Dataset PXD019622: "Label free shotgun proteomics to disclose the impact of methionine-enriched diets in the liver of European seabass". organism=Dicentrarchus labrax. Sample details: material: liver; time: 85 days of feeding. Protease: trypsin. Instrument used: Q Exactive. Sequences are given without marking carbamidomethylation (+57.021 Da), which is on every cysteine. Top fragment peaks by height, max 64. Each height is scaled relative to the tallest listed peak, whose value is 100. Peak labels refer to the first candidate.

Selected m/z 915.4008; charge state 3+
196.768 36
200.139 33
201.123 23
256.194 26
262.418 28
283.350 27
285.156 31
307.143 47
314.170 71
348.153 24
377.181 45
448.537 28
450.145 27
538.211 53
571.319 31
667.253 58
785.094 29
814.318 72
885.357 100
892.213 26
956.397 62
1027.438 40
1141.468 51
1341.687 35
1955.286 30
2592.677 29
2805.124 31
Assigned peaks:
885.36,y(7)
814.32,y(6)
314.17,b(3)
956.40,y(8)
667.25,y(5)
538.21,y(4)
1141.47,y(10)
307.14,y(2)
1027.44,y(9)
450.15,y(3)-NH3
348.15,AFE internal
Call: IAEINFNLDADDNSANAAAFEACCK, 90%
Molecular formula: C114H174N32O43S2; Calculated monoisotopic mass: 2743.1854 Da; Error: -1.8 ppm; Cleavages seen: 9 of 24; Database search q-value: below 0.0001; Source protein: Protein phosphatase 6 regulatory subunit 2 (ppp6r2a, A0A8P4KSE6); Taxon: Dicentrarchus labrax